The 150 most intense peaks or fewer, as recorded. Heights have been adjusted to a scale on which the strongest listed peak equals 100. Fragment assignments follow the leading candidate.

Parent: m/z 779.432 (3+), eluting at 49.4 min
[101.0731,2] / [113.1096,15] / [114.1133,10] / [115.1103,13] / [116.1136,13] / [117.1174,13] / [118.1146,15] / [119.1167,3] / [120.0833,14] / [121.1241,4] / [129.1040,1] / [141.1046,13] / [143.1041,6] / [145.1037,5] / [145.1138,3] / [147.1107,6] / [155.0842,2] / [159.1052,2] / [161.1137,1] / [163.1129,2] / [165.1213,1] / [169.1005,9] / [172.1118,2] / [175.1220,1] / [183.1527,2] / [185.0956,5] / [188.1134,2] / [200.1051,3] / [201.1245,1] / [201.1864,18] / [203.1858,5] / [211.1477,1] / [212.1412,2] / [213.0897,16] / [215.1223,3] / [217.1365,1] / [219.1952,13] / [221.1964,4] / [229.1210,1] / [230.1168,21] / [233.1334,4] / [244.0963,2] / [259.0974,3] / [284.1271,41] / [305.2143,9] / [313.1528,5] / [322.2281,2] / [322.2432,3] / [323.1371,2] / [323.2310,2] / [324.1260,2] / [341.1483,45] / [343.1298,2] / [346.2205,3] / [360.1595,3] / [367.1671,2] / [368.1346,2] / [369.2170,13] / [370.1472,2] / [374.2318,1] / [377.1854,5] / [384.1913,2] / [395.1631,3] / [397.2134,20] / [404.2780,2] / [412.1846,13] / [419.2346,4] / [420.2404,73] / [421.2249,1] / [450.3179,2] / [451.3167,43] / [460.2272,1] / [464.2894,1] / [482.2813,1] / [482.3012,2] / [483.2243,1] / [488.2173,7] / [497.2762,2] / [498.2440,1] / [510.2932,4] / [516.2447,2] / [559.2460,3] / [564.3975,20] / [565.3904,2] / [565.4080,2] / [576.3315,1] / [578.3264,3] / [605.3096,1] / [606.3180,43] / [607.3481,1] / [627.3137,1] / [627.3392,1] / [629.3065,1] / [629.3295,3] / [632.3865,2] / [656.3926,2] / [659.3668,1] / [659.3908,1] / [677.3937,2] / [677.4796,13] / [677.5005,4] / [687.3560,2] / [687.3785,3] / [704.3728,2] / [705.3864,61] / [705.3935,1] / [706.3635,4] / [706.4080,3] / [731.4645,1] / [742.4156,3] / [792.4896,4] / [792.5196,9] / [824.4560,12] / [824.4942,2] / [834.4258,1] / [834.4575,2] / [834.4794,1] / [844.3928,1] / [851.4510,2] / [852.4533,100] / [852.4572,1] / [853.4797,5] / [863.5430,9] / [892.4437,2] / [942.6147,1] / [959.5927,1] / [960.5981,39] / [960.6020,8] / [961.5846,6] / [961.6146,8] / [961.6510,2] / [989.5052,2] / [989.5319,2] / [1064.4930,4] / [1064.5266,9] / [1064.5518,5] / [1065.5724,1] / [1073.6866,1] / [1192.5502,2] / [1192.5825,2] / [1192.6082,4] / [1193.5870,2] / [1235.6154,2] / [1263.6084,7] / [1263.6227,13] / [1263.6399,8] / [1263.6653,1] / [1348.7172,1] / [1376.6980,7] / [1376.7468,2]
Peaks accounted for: tag reporter 113.11; tag reporter 114.11; tag reporter 115.11; tag reporter 116.11; tag reporter 117.12; tag reporter 118.11; tag reporter 119.12; b1 420.24; y1 451.32; PADLI internal 510.29; y2 564.40; a2 578.33; b2 606.32; a3 677.39; y3 677.48; b3-H2O 687.38; b3 705.39; y4 792.52; a4 824.46; b4-H2O 834.46; b4 852.45; y5 863.54; y6 960.60; b6 1064.53; y7 1073.69; b7 1192.58; b7 isotope 1193.59; b8 1263.62; a9 1348.72; b9 1376.70
Leading candidate: (itraq8)-N(deam)WVFPDQALPADLIK(itraq8)
Confidence: 0.99
Competing matches: -
Theoretical neutral mass: 2335.3037 Da | Bonds covered: 13 of 14 | Observed mass: 2335.274 Da

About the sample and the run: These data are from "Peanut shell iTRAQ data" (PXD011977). Biological source: Arachis hypogaea. Experimental condition: run type: fraction series; material: shell; extract: high-pH reversed-phase peptide fraction; itraq channels: mixed treatment conditions. Enzymatic digestion was performed using trypsin. Analysis was carried out on TripleTOF 5600.